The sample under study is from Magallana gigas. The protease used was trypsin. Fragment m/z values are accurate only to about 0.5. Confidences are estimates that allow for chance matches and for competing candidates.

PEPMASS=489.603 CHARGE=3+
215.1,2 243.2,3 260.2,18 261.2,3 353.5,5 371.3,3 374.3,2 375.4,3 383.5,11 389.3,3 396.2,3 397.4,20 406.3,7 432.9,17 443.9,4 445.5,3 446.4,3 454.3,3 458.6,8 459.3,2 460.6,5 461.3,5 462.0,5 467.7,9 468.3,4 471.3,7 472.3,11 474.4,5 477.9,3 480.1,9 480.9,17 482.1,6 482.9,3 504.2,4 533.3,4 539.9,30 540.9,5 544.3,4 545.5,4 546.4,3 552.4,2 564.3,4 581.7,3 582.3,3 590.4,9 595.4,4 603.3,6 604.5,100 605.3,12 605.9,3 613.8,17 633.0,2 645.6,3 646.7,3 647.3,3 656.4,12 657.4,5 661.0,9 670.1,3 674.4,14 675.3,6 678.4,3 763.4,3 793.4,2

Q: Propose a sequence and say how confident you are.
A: LRSEGLHAVDEIK [firm]

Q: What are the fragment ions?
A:
y2+	260.2
y3+	389.3
b7++ or y7-H2O++	397.4
b8++	432.9
y4+	504.2
b10++	539.9
y11-H2O++	590.4
y5+	603.3
b11++	604.5
b6+	656.4
b6+ isotope	657.4
b12++	661.0
y6+	674.4
y6+ isotope	675.3

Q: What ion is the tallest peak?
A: The peak at m/z 604.5 is the ion b11++, which here means the first 11 residues (LRSEGLHAVDE), charge 2+.

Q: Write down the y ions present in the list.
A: y2, y3, y4, y5 and y6.

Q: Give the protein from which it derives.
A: Saccharopine dehydrogenase (NAD(+), L-glutamate-forming) (A0A8W8LL21), residues 959 to 971 (shared; other genes: 1).

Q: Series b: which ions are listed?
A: b6, b8, b10, b11 and b12.